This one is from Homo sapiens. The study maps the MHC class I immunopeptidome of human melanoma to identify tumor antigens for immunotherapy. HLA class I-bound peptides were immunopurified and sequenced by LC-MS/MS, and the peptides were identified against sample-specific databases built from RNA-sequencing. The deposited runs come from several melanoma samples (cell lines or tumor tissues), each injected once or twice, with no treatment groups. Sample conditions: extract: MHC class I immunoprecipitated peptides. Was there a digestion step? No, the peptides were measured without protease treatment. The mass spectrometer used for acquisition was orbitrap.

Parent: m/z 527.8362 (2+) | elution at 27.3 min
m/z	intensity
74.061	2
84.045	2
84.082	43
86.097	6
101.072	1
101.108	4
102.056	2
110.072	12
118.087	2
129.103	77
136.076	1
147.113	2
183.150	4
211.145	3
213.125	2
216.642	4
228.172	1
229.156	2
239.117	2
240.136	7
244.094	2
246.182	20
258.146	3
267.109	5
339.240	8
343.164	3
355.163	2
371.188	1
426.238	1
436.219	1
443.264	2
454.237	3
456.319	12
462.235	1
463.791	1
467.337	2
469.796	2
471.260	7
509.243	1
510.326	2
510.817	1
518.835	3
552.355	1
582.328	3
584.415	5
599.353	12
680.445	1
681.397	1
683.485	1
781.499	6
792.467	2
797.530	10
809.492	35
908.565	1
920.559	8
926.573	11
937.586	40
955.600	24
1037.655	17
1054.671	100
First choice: KENVKPIKV (confidence 0.99)
Mods: none
Formula: C48H87N13O13
Cleavages seen: 7 of 8
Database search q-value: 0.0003
Protein match: Remodeling and spacing factor 1 (RSF1, Q96T23)
Residues: 316-324
Order taken from the database: P6-I7
What each peak is:
74.061	2	unknown
84.045	2	E-H2O immonium
84.082	43	K-NH3 immonium
86.097	6	L/I immonium
101.072	1	unknown
101.108	4	a_1+
102.056	2	E immonium
110.072	12	unknown
118.087	2	y_1+
129.103	77	unknown
136.076	1	unknown
147.113	2	unknown
183.150	4	unknown
211.145	3	unknown
213.125	2	unknown
216.642	4	unknown
228.172	1	y_2-H2O+
229.156	2	y_2-NH3+
239.117	2	unknown
240.136	7	b_2-H2O+
244.094	2	unknown
246.182	20	y_2+
258.146	3	b_2+
267.109	5	unknown
339.240	8	KPI internal
343.164	3	ENV internal
355.163	2	b_3-NH3+
371.188	1	unknown
426.238	1	unknown
436.219	1	unknown
443.264	2	a_4+
454.237	3	b_4-NH3+
456.319	12	y_4+
462.235	1	unknown
463.791	1	y_8++
467.337	2	KPIK internal
469.796	2	unknown
471.260	7	b_4+
509.243	1	unknown
510.326	2	unknown
510.817	1	unknown
518.835	3	parent-H2O++
552.355	1	unknown
582.328	3	b_5-NH3+
584.415	5	y_5+
599.353	12	b_5+
680.445	1	unknown
681.397	1	unknown
683.485	1	y_6+
781.499	6	a_7+
792.467	2	b_7-NH3+
797.530	10	y_7+
809.492	35	b_7+
908.565	1	y_8-H2O+
920.559	8	b_8-NH3+
926.573	11	y_8+
937.586	40	b_8+
955.600	24	unknown
1037.655	17	unknown
1054.671	100	parent+